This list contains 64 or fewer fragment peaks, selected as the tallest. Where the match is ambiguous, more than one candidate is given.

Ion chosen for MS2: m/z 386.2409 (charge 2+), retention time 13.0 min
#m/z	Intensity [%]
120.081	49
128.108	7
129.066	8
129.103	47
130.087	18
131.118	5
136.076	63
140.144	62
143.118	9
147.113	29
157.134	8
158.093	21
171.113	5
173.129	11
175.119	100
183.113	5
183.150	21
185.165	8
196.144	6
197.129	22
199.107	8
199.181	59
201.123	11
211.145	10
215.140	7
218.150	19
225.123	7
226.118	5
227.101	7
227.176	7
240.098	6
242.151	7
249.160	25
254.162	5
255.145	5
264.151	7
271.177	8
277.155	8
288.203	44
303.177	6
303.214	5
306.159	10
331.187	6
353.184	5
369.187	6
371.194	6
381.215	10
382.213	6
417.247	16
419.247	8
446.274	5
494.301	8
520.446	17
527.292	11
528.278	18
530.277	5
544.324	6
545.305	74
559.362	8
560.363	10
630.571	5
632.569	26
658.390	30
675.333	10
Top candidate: IIDAALR 60%
Observed mass: 770.467 Da
Peaks accounted for:
158.093  y1-NH3
175.119  y1
199.181  a2
227.176  b2
264.151  y5-H2O^2
271.177  y2-NH3
288.203  y2
371.194  IDAA internal
527.292  y5-H2O
528.278  y5-NH3
545.305  y5
658.390  y6

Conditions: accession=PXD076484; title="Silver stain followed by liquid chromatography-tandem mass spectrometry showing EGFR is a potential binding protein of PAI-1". Sample organism: Homo sapiens. Anti-Flag affinity gel immunoprecipitation from Panc-1 lysates, Flag-peptide elution, gel electrophoresis with silver stain, LC-MS/MS on Q Exactive Plus. The sample: strain: Panc-1; material: pancreatic ductal adenocarcinoma cells; treatment: pull-down with bait Flag-PAI-1; extract: anti-Flag immunoprecipitate. Cleavage enzyme: trypsin. Instrument used: Q Exactive Plus. Fragmentation used: HCD.